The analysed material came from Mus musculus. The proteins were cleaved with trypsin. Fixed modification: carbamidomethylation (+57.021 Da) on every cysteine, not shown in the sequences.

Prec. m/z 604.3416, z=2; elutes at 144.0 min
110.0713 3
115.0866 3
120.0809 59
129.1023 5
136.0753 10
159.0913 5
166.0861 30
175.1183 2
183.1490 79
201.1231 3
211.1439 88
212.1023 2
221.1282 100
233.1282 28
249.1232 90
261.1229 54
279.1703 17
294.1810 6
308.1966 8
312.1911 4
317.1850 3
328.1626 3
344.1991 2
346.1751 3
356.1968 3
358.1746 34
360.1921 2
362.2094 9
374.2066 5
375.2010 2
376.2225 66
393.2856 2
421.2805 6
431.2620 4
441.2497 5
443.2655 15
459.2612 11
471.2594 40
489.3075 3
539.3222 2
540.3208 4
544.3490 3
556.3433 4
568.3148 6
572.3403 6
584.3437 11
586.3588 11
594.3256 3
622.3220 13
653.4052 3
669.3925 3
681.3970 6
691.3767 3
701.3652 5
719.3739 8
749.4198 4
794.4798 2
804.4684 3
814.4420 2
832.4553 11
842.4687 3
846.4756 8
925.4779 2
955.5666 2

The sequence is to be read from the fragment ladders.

The 2+ precursor ion, m/z 604.3416, has neutral mass 1206.669 Da.

y series, C-terminal residue first, counted from water plus a proton (19.018):
y1 166.0861: +147.0683 = F
y2 279.1703: +113.0842 = L/I
y3 376.2225: +97.0522 = P
y4 489.3075: +113.0850 = L/I
y5 586.3588: +97.0513 = P
y6 749.4198: +163.0610 = Y
y7 846.4756: +97.0558 = P
Final y -> MH+: 361.20 = a gap of unknown composition

b ladder, starting at 1.007 for a proton, read from the N-terminus:
b2 249.1232: +248.1159 = a gap that fits F + T (order open)
b3 362.2094: +113.0862 = L/I
b4 459.2612: +97.0518 = P
b5 622.3220: +163.0608 = Y
b6 719.3739: +97.0519 = P
b7 832.4553: +113.0814 = L/I
What remains between the final b ion and the whole peptide (MH+, less water)? 357.21 = a gap of unknown composition

Sequence with mass gaps: (248.1159 Da)LPYPLPLF. Leu and Ile weigh the same, so both are written L.

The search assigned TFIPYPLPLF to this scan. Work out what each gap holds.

248.1159 = TF (calculated 248.116)
The peptide's calculated mass is 1206.669 Da.

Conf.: near certain, 99%
Assignments:
166.09	y1
279.17	y2
376.22	y3
489.31	y4
586.36	y5
749.42	y6
846.48	y7
249.12	b2
362.21	b3
459.26	b4
622.32	b5
719.37	b6
832.46	b7
344.20	b3-H2O
441.25	b4-H2O
701.37	b6-H2O
814.44	b7-H2O
221.13	a2
431.26	a4
594.33	a5
691.38	a6
804.47	a7
183.15	internal IP-CO
211.14	internal IP
233.13	internal PY-CO
261.12	internal PY
308.20	internal PLP
358.17	internal PYP
374.21	internal IPY
421.28	internal PLPL
471.26	internal IPYP
568.31	internal PYPLP
681.40	internal PYPLPL
120.08	Imm-F
136.08	Imm-Y